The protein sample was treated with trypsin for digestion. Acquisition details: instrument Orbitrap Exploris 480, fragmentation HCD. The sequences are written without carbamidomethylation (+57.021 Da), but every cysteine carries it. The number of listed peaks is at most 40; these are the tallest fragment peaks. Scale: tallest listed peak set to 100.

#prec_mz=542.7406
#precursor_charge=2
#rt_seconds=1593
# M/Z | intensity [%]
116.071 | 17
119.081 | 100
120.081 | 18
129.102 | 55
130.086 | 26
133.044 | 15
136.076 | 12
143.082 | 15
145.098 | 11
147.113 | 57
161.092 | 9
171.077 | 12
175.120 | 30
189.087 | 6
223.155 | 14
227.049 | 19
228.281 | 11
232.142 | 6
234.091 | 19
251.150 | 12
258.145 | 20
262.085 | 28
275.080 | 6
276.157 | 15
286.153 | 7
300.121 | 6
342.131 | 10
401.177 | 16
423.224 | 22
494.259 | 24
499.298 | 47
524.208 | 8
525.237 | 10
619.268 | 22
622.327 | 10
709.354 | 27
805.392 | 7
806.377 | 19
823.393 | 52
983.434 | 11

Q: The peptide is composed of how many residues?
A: 9 amino acid residues.

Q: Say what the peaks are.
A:
m/z 147.113: y1
m/z 129.102: y1-H2O
m/z 823.393: y7
m/z 262.085: b2
m/z 709.354: y6
m/z 130.086: y1-NH3
m/z 494.259: y4
m/z 423.224: y3
m/z 258.145: y2-H2O
m/z 234.091: a2
m/z 806.377: y7-NH3
m/z 120.081: Imm-F
m/z 401.177: int(NSQA)
m/z 133.044: Imm-C(cam)
m/z 276.157: y2
m/z 983.434: y8
m/z 622.327: y5
m/z 805.392: y7-H2O
m/z 275.080: int(CN)

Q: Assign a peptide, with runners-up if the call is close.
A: TCNSQAFEK (firm)

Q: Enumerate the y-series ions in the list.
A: y1, y2, y3, y4, y5, y6, y7 and y8.

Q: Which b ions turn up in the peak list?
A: b2.

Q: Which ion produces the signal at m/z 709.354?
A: The ion at m/z 709.354 is y6, corresponding to the last 6 residues (SQAFEK), charge 1+.